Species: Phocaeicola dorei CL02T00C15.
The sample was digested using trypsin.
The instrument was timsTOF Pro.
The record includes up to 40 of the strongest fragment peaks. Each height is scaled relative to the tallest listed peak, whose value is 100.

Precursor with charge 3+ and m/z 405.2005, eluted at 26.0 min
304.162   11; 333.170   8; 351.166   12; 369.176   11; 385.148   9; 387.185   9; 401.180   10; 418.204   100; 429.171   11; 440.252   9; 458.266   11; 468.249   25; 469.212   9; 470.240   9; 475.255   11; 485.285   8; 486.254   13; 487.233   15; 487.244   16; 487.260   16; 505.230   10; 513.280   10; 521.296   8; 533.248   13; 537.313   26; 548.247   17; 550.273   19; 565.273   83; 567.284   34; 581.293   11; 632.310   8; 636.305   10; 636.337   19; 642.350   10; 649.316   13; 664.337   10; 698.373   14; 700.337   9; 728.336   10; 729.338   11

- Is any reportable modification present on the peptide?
  Modifications to report: none.

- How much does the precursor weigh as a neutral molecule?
  With 1.00728 as the proton mass, (m/z − 1.00728) × 3 = 1212.580 Da.

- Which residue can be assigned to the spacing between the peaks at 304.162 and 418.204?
  Peak-to-peak difference 114.042; matches asparagine (N), residue mass 114.043.

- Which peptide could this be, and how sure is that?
  EKEVYFNER - 99%

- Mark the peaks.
  304.162 (y2), 418.204 (y3), 565.273 (y4), 728.336 (y5), 387.185 (b3), 486.254 (b4), 649.316 (b5), 401.180 (y3-NH3), 548.247 (y4-NH3), 369.176 (b3-H2O), 468.249 (b4-H2O)

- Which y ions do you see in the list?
  y2, y3, y4 and y5.

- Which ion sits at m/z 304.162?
  The annotation at m/z 304.162 is y2, which stands for the last 2 residues (ER), charge 1+.

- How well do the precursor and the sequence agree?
  Calculated m/z 405.1998 implies an error of +1.8 ppm.

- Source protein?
  Putative beta-lactamase-inhibitor-like PepSY-like domain-containing protein (E1I98_17580, A0A4R4GDZ2), residues 210 to 218; the same sequence is also encoded elsewhere (other genes: 5).